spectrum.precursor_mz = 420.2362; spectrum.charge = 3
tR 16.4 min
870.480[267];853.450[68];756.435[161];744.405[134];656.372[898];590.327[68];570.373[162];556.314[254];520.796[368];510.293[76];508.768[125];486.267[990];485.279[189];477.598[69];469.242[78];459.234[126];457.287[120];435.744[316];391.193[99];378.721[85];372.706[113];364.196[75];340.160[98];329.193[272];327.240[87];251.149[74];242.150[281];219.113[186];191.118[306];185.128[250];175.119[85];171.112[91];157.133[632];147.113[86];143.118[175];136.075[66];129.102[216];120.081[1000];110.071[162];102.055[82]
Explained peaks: y1+ +R at 175.119, y3+ +PG at 329.193, y4+ +K at 457.287, y5+ +L at 570.373, y7+ +GE at 756.435, y7++ at 378.721, y8+ +N at 870.480, y8++ at 435.744, y9++ +V at 485.279, y10++ +A at 520.796, y11++ +A at 556.314, b2+ +FA at 219.113, y8-NH3+ at 853.450, a2+ at 191.118, int(AV-CO) at 143.118, int(AV) at 171.112, int(AAV) at 242.150, Imm-E at 102.055, Imm-F at 120.081
Putative peptide: FAAVNGELKPGR (very high, 99%)
Molecular formula: C56H91N17O16
Calculated mass: 1257.6830 Da
Mass error: +3.0 ppm
Matched intensity: 50%
Cleavages seen: 9 of 11
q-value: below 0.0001
Neutral mass: 1257.687 Da
Stretches of unproven order: G6-E7, P10-G11

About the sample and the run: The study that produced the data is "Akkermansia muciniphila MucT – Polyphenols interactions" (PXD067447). The sample material stems from Akkermansia muciniphila ATCC BAA-835. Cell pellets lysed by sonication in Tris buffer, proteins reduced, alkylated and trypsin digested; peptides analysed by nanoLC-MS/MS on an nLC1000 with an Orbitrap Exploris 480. Sample details: strain: MucT (ATCC BAA-835); material: cells; medium: basal medium; treatment: vehicle control; time: 21 h. enzyme=trypsin. The measurements used Orbitrap Exploris 480 as the mass spectrometer and HCD for fragmentation.